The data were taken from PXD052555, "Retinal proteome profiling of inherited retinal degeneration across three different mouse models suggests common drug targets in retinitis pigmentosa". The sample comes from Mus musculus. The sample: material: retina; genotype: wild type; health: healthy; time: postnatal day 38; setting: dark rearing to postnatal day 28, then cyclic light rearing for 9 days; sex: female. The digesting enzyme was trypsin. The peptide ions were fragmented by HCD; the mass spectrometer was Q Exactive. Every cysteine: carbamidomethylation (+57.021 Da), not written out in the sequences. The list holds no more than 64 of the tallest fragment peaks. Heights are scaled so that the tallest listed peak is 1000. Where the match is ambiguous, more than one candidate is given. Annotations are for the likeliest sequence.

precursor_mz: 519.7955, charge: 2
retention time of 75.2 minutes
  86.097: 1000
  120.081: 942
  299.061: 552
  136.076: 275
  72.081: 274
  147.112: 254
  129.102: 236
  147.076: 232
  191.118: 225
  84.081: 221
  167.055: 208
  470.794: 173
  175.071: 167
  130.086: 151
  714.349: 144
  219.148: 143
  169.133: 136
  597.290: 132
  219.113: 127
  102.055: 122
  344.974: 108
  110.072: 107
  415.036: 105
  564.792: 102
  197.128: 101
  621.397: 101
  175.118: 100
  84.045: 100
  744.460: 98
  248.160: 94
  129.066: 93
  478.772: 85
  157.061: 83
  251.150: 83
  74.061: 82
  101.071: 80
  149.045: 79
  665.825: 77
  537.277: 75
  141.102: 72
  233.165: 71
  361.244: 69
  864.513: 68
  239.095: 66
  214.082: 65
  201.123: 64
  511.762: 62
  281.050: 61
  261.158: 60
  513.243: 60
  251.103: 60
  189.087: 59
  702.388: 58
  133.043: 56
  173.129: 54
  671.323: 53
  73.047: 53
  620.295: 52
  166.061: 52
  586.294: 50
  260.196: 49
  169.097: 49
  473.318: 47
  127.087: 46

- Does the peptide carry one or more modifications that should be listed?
  No reportable modification.

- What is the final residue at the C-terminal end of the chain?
  That is lysine (K).

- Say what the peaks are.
  72.08,immonium V
74.06,immonium T
84.08,immonium K-NH3
86.10,immonium L/I
120.08,immonium F
129.10,y1-H2O
130.09,y1-NH3
147.08,a2
147.11,y1
157.06,b2-H2O
175.07,b2
214.08,b3-H2O
260.20,y2
361.24,y3
621.40,y5
864.51,y8

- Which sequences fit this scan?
  SSGSVFITLK
Match confidence: firm
Runners-up: none found

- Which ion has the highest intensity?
  m/z 86.097 is labelled immonium L/I, which refers to the immonium ion of leucine or isoleucine.

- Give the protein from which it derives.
  Signal recognition particle 14 kDa protein (Srp14, P16254), residues 22 to 31.